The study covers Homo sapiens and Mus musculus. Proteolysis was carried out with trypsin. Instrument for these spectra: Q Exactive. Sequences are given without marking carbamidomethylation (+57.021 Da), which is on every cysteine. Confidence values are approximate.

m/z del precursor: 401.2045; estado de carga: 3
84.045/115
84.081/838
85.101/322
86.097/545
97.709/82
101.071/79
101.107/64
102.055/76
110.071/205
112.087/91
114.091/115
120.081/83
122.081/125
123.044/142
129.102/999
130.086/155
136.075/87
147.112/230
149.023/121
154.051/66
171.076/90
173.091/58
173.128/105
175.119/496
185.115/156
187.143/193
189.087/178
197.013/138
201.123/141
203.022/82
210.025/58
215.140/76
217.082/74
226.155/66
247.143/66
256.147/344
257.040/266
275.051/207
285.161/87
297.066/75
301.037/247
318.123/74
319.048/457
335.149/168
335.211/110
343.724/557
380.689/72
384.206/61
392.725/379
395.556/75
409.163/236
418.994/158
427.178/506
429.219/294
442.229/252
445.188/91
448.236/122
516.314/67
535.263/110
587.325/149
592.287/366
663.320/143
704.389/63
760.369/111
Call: SEKPPAGSICR (99%)
Mods: only the fixed ones; Elemental formula: C49H84N16O17S; Precursor mass error: -0.4 ppm; Share of listed intensity explained: 34%; Cleavages seen: 9 of 10; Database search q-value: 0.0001; Species: Homo sapiens; Precursor neutral mass: 1200.592 Da
What each peak is:
immonium K-NH3	84.081
immonium L/I	86.097
y1	175.119
y5	592.287
y8 2+	429.219
b4	442.229
a2	189.087
y2	335.149
y6	663.320
y3	448.236
immonium E-H2O	84.045
y7	760.369
y4	535.263
immonium R-NH3	112.087
immonium E	102.055
y2-NH3	318.123
b2	217.082
y7 2+	380.689
immonium K	101.107
b3 2+	173.091